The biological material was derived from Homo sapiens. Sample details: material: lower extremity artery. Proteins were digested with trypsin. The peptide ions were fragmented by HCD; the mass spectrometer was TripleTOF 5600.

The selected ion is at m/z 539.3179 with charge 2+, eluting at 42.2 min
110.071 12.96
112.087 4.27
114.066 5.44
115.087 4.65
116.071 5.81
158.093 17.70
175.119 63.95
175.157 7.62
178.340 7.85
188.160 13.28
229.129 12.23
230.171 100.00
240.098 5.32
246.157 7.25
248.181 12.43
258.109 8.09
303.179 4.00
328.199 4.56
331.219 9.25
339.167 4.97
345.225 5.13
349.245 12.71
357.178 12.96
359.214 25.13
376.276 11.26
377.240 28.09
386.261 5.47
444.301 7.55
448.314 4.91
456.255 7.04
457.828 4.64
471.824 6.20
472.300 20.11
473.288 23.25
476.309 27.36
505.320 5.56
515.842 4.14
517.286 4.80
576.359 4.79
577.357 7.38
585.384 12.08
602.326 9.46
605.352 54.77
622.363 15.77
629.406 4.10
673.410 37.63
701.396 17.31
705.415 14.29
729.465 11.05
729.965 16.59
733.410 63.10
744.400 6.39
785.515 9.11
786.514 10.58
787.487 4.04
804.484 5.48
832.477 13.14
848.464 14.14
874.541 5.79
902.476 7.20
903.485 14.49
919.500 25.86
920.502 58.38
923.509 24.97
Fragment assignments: y_1 +R = 175.119; y_2 +A = 246.157; y_3 +V = 345.225; y_4 +Q = 473.288; y_5 +E = 602.326; y_6 +V = 701.396; b_1 +(+229.16)-F = 377.240; b_2 +V = 476.309; b_3 +E = 605.352; b_4 +Q = 733.410; b_5 +V = 832.477; y_1-NH3 = 158.093; y_2-NH3 = 229.129; y_3-NH3 = 328.199; y_4-NH3 = 456.255; a_1 = 349.245; a_2 = 448.314; a_3 = 577.357; a_4 = 705.415; a_5 = 804.484; internal-VEQ-H2O = 339.167; internal-VEQ = 357.178; imm(R-NH3) = 112.087; tag ion = 230.171
Rank 1: (+229.16)-FVEQVAR (secure, 99%)
PTMs: a TMT 6/10/11-plex tag on the N-terminus
Monoisotopic mass: 1076.6181 Da
Mass error: +2.9 ppm
Bonds covered: 6 of 6
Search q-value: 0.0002
Taxon: Homo sapiens
Measured neutral mass: 1076.621 Da
Order not fixed by the main ion series: none